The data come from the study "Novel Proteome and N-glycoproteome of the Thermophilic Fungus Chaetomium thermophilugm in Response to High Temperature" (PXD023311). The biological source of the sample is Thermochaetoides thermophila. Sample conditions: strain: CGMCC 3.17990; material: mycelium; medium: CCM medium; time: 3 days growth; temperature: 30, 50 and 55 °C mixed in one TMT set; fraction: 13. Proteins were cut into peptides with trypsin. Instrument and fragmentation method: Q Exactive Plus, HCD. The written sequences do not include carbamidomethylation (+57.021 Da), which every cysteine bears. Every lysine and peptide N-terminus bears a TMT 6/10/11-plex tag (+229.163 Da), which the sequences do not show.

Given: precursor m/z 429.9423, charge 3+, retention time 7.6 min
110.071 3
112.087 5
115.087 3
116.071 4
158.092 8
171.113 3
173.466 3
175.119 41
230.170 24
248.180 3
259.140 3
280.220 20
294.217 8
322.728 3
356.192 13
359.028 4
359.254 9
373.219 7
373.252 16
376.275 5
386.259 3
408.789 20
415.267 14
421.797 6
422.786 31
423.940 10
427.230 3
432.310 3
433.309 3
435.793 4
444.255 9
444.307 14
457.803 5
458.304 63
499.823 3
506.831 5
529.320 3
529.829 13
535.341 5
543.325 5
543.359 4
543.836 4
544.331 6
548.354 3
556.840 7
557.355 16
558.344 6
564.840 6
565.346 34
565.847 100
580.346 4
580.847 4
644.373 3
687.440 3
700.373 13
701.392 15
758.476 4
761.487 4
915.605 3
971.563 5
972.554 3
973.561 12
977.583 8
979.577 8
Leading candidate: KGTVAPTR
Probability: 99%
Competing matches: none
Monoisotopic mass: 1286.8076 Da
Explained intensity: 43%
Backbone bonds with an ion: 7 of 7
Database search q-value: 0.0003
From protein: Oxidoreductase-like protein (CTHT_0016700, G0S2C0)
Residues: 20-27
Measured neutral mass: 1286.805 Da
Order not shown by the fragments: none
Annotated peaks:
175.119 y1
373.219 y3
444.255 y4
543.325 y5
644.373 y6
701.392 y7
294.217 b1²⁺
322.728 b2²⁺
373.252 b3²⁺
422.786 b4²⁺
915.605 b5
458.304 b5²⁺
506.831 b6²⁺
557.355 b7²⁺
158.092 y1-NH3
259.140 y2-NH3
356.192 y3-NH3
427.230 y4-NH3
548.354 b7-H2O²⁺
423.940 p-H2O³⁺
112.087 imm R-NH3
230.170 tag ion